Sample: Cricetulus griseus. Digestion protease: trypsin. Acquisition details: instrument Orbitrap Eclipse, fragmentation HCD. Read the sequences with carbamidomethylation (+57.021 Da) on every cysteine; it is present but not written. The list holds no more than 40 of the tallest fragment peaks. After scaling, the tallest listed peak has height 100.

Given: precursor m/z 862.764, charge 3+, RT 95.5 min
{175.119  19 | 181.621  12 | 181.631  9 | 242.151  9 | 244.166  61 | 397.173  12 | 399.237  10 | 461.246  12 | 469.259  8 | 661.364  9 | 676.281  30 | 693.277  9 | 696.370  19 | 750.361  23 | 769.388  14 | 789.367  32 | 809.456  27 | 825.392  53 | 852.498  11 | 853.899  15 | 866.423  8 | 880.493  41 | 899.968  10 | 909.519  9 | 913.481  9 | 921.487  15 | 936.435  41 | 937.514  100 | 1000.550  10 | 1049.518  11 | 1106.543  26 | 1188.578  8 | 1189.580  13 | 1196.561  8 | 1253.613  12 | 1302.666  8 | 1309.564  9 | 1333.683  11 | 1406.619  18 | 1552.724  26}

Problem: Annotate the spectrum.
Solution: y2 (244.166), y6 (676.281), y7 (789.367), y8 (936.435), y9 (1049.518), y10 (1106.543), y11 (1253.613), y14 (1552.724), y15^2 (825.392), y16^2 (853.899), b3 (399.237), b6 (696.370), b7 (809.456), b8 (880.493), b9 (937.514), b9^2 (469.259), b13 (1333.683), b15^2 (769.388), a8 (852.498), a9 (909.519), internal LAG (242.151), internal PPSD (397.173)

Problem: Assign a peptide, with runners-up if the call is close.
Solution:
1. ERIPEALAGPPSDFGLFLSDDDPK (prob. 99%)

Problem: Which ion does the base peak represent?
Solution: The ion b9 accounts for m/z 937.514: the first 9 residues (ERIPEALAG), charge 1+.

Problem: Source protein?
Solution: Talin 1 (Tln1, A0A8C2MVT2), residues 34 to 57.